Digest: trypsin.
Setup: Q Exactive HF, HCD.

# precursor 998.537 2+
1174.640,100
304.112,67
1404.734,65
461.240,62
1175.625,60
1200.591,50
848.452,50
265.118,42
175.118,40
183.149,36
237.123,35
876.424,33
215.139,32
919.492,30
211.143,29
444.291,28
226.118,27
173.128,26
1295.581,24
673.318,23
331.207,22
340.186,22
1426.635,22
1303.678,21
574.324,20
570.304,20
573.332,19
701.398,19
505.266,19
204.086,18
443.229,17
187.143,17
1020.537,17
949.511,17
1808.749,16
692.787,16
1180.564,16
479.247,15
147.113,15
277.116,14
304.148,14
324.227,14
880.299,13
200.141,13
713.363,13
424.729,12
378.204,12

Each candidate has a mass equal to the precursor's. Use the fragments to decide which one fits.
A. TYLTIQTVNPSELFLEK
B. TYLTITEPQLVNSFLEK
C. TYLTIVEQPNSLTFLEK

B
Tally of matched b and y ions: 6 for A, 8 for B and 5 for C.

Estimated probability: 0.99
Peak labels: [(147.113, "y1"), (1174.640, "y10"), (1303.678, "y11"), (1404.734, "y12"), (265.118, "b2"), (378.204, "b3"), (479.247, "b4"), (919.492, "b8"), (461.240, "b4-H2O"), (574.324, "b5-H2O"), (237.123, "a2")]
Looks chimeric with: YGELLHYPQVPGSASEGDSQEPLLMDC(cam)TAFQELGVR, 4+, precursor 999.22. Ions: y1 175.118, y3 331.207, y4 444.291, y5 573.332, b6 713.363, b7 876.424, y12 1426.635